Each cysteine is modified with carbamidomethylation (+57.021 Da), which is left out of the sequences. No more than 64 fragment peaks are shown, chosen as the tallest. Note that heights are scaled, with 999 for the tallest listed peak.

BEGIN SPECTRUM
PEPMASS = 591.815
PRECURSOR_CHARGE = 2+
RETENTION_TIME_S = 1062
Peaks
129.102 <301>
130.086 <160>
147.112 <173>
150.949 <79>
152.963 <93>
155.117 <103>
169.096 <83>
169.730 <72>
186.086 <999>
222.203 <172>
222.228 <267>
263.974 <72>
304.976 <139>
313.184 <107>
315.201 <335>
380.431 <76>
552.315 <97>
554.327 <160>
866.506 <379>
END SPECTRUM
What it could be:
  ANMPSKPAAPAK, 0.90
Monoisotopic mass: 1181.6227 Da; Bonds covered: 5 of 11; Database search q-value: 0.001; Measured neutral mass: 1181.615 Da
Annotation: y1 at 147.112, y3 at 315.201, y6 at 554.327, y9 at 866.506, b2 at 186.086, y1-H2O at 129.102, y1-NH3 at 130.086, int. PA at 169.096, int. PSK at 313.184, int. PSKPAA at 552.315

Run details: The sample was obtained from Mus musculus. Conditions of this sample: material: male germ cells; fraction: fraction 4. Digestion: trypsin. The peptide ions were fragmented by HCD; the mass spectrometer was Q Exactive HF.